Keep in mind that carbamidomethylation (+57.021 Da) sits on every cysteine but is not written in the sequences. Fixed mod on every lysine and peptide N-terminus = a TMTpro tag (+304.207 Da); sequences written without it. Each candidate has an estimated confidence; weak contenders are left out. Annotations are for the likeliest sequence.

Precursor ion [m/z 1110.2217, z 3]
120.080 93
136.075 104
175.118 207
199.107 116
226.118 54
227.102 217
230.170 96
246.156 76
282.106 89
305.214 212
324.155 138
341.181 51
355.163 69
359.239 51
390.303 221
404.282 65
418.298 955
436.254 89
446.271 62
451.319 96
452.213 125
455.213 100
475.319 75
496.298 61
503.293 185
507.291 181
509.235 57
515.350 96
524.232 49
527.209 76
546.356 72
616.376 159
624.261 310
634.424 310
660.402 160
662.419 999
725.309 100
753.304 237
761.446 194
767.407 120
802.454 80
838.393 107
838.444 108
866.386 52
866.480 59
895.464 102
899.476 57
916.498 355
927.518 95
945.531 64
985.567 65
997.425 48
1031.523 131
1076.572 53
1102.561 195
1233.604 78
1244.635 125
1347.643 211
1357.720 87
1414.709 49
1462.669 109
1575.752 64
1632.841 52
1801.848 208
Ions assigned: y1 +R 175.12 | y2 +A 246.16 | y3 +I 359.24 | y4 +S 446.27 | y5 +G 503.29 | y6 +L 616.38 | y7 +W 802.45 | y8 +N 916.50 | y9 +D 1031.52 | y10 +A 1102.56 | y11 +M 1233.60 | y12 +N 1347.64 | y13 +D 1462.67 | y14 +L 1575.75 | y16 +PE 1801.85 | b1 +L 418.30 | b2 +P 515.35 | b3 +F 662.42 | b6 +PPE 985.57 | b10 1414.71 | y8-NH3 899.48 | a1 390.30 | a3 634.42 | int PE-CO 199.11 | int PE 227.10 | int PPE 324.16 | int PEQ 355.16 | int PPEQ 452.21 | int DELP 455.21 | int PPEQG 509.24 | int PEQGD 527.21 | int PPEQGD 624.26 | immonium F 120.08 | intact tag 305.21
Hits:
1) LPFPPEQGDELPELDNMADNWLGSIAR | high
Chemical formula: C142[13C]7H227N35[15N]2O47S; Calculated monoisotopic mass: 3327.6406 Da; Precursor mass error: +0.8 ppm; Matched intensity: 69%; Backbone bonds with an ion: 20 of 26; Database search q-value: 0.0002; Source protein: Conserved oligomeric Golgi complex subunit 7 (Cog7, Q3UM29); Location: 661-687; Residues the ladder does not order: P4-E6, Q7-E10, P12-E13

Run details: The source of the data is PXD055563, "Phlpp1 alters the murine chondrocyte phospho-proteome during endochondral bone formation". Taxon: Mus musculus. Recorded for this sample: material: chondrocytes; extract: total protein (unenriched); fraction: 03. Digest: trypsin. These spectra were measured on Orbitrap Fusion Lumos.